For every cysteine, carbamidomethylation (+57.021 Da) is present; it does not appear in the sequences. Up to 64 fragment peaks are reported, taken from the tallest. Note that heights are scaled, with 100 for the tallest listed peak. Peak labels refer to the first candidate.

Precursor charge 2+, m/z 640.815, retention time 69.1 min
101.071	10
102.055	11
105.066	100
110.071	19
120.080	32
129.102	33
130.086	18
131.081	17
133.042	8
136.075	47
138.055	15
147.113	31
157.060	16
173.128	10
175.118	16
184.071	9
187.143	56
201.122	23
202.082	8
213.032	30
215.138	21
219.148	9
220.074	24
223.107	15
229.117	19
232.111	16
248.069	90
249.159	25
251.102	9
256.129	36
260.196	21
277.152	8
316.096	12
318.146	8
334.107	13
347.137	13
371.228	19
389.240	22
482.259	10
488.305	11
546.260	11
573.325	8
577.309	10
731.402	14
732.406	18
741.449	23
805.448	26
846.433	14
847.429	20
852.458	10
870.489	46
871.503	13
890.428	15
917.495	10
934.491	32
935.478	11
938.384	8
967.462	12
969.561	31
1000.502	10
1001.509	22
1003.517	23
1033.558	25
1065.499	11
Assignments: 147.113 = y1; 260.196 = y2; 389.240 = y3; 488.305 = y4; 805.448 = y7; 934.491 = y8; 1033.558 = y9; 248.069 = b2; 347.137 = b3; 129.102 = y1-H2O; 130.086 = y1-NH3; 371.228 = y3-H2O; 731.402 = y6-NH3; 741.449 = y7-CH4SO; 870.489 = y8-CH4SO; 969.561 = y9-CH4SO; 220.074 = a2; 316.096 = internal-EGM[Oxidation]-H2O; 318.146 = internal-GM[Oxidation]L; 334.107 = internal-EGM[Oxidation]; 102.055 = immonium E; 133.042 = immonium C(cam)
Putative IDs:
1. SCVEGM[Oxidation]LVELK (99%)
Chemical formula: C53H93N13O19S2
Explained intensity: 40%
Taxon: Mytilus edulis
Observed mass: 1279.615 Da

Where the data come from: This sample is of Mytilus edulis origin. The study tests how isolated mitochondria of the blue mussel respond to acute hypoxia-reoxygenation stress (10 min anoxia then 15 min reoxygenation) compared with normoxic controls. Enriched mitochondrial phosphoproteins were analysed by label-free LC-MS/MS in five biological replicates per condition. The enzyme used for digestion was trypsin. The experiment used Q Exactive as its mass spectrometer.